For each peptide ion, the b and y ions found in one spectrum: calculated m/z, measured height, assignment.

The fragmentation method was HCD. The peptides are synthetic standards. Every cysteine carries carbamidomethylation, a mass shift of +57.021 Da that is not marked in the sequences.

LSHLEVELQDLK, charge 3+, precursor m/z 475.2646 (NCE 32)
147.11(26) = y1
201.12(8) = b2
252.14(2) = y4^2+
260.20(68) = y2
290.66(9) = b5^2+
308.69(5) = y5^2+
338.18(58) = b3
340.19(3) = b6^2+
375.22(35) = y3
404.71(4) = b7^2+
451.27(30) = b4
461.26(1) = b8^2+
487.26(5) = y8^2+
503.28(47) = y4
580.31(100) = b5
612.34(2) = y10^2+
616.37(83) = y5
655.85(7) = y11^2+
679.38(43) = b6
745.41(40) = y6
808.42(35) = b7
844.48(7) = y7
921.50(2) = b8
973.52(5) = y8
1086.60(6) = y9
1164.59(1) = b10

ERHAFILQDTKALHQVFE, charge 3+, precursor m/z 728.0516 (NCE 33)
148.06(38) = y1
212.11(3) = b3^2+
247.63(5) = b4^2+
286.15(13) = b2
295.13(52) = y2
321.16(44) = b5^2+
377.70(45) = b6^2+
394.20(3) = y3
423.21(8) = b3
434.25(27) = b7^2+
494.25(24) = b4
498.27(18) = b8^2+
522.26(4) = y4
536.79(4) = y9^2+
555.79(18) = b9^2+
606.31(7) = b10^2+
641.32(81) = b5
658.34(3) = y11^2+
659.31(12) = y5
670.36(10) = b11^2+
705.88(20) = b12^2+
754.40(82) = b6
762.42(13) = b13^2+
830.95(100) = b14^2+
843.44(6) = y7
867.48(38) = b7
894.98(18) = b15^2+
944.51(12) = b16^2+
971.53(5) = y8
995.54(12) = b8
1072.58(5) = y9
1110.57(28) = b9
1187.61(5) = y10
1211.62(6) = b10

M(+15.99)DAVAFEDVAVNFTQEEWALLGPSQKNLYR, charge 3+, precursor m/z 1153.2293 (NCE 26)
175.12(5) = y1
263.07(51) = b2
334.11(100) = b3
338.18(3) = y2
433.18(57) = b4
451.27(1) = y3
503.28(2) = y8^2+
504.21(35) = b5
531.79(7) = y9^2+
565.31(4) = y4
588.33(3) = y10^2+
644.87(3) = y11^2+
651.28(14) = b6
680.39(2) = y12^2+
693.40(2) = y5
773.43(1) = y13^2+
780.32(8) = b7
895.35(10) = b8
902.47(1) = y15^2+
908.49(1) = y7
994.42(9) = b9
1005.55(10) = y8
1017.03(6) = y17^2+
1062.57(31) = y9
1065.46(7) = b10
1090.56(8) = y18^2+
1147.58(44) = y19^2+
1164.52(5) = b11
1175.65(11) = y10
1197.12(24) = y20^2+
1232.63(41) = y21^2+
1282.17(16) = y22^2+
1288.74(6) = y11
1339.68(27) = y23^2+
1359.77(5) = y12
1404.20(37) = y24^2+
1477.74(53) = y25^2+
1513.26(68) = y26^2+
1545.85(4) = y13
1562.79(14) = y27^2+
1598.31(3) = y28^2+
1674.90(2) = y14

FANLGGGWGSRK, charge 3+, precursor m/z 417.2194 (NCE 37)
147.11(8) = y1
195.63(1) = y3^2+
219.11(43) = b2
224.14(4) = y4^2+
303.21(5) = y2
317.18(10) = y5^2+
333.16(18) = b3
345.69(14) = y6^2+
374.20(18) = y7^2+
390.25(13) = y3
402.71(28) = y8^2+
446.24(2) = b4
447.27(100) = y4
459.25(12) = y9^2+
516.27(1) = y10^2+
551.79(1) = y11^2+
633.35(17) = y5
690.37(16) = y6
747.39(30) = y7
804.41(93) = y8
917.50(10) = y9
1031.54(1) = y10

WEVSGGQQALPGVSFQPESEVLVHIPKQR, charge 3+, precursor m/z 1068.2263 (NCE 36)
175.12(17) = y1
303.18(5) = y2
316.13(41) = b2
389.74(2) = y6^2+
415.20(7) = b3
431.27(2) = y3
495.81(2) = y8^2+
502.23(3) = b4
528.33(100) = y4
545.35(2) = y9^2+
641.41(21) = y5
744.33(3) = b7
766.43(5) = y13^2+
778.47(40) = y6
872.39(4) = b8
877.54(18) = y7
943.43(5) = b9
947.51(1) = y16^2+
990.62(17) = y8
1056.51(4) = b10
1074.08(8) = y19^2+
1089.69(10) = y9
1130.63(2) = y20^2+
1218.73(5) = y10
1305.76(10) = y11
1434.81(3) = y12
1531.86(45) = y13
1659.92(3) = y14
1806.99(2) = y15
1894.02(3) = y16

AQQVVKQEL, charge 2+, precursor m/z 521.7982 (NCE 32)
132.10(34) = y1
200.10(100) = b2
261.14(2) = y2
328.16(50) = b3
389.20(16) = y3
391.73(3) = b7^2+
427.23(22) = b4
486.28(3) = y8^2+
517.30(75) = y4
526.30(11) = b5
616.37(53) = y5
715.43(25) = y6
782.45(13) = b7
843.49(29) = y7
911.49(9) = b8

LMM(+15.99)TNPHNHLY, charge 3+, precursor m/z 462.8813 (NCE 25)
182.08(59) = y1
245.13(16) = b2
295.17(14) = y2
390.69(12) = y6^2+
392.17(5) = b3
432.22(6) = y3
498.24(14) = y8^2+
546.27(4) = y4
546.74(41) = b9^2+
571.76(94) = y9^2+
603.28(3) = b10^2+
637.28(100) = y10^2+
683.33(6) = y5
780.38(25) = y6
894.42(5) = y7
995.47(10) = y8

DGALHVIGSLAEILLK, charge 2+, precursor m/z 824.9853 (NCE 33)
147.11(37) = y1
173.06(13) = b2
244.09(45) = b3
260.20(44) = y2
357.18(6) = b4
373.28(29) = y3
425.72(2) = b9^2+
482.27(8) = b10^2+
486.36(20) = y4
494.24(100) = b5
517.79(14) = b11^2+
582.31(18) = b12^2+
593.30(88) = b6
615.41(7) = y5
638.85(4) = b13^2+
646.90(30) = y12^2+
686.44(8) = y6
703.44(2) = y13^2+
706.39(33) = b7
763.41(10) = b8
767.47(7) = y15^2+
799.53(4) = y7
850.44(14) = b9
886.56(6) = y8
943.58(36) = y9
963.53(11) = b10
1034.56(21) = b11
1056.67(61) = y10
1155.73(31) = y11
1163.61(59) = b12
1276.69(18) = b13
1292.79(10) = y12
1389.77(7) = b14
1502.86(2) = b15

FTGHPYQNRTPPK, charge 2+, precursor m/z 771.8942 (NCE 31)
147.11(3) = y1
244.17(4) = y2
341.22(21) = y3
443.20(39) = b4
550.80(14) = y9^2+
598.37(2) = y5
601.79(2) = b10^2+
619.33(8) = y10^2+
647.84(10) = y11^2+
650.32(2) = b11^2+
698.36(15) = y12^2+
698.84(7) = b12^2+
703.32(8) = b6
712.41(4) = y6
840.47(4) = y7
1003.53(7) = y8
1100.58(100) = y9
1202.57(8) = b10

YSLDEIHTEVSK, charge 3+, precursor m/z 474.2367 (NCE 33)
147.11(56) = y1
234.14(60) = y2
251.10(45) = b2
333.21(21) = y3
350.68(31) = y6^2+
407.23(29) = y7^2+
462.26(19) = y4
471.75(22) = y8^2+
529.26(100) = y9^2+
563.30(60) = y5
585.80(80) = y10^2+
629.32(97) = y11^2+
700.36(90) = y6
813.45(27) = y7
942.49(16) = y8
1057.52(42) = y9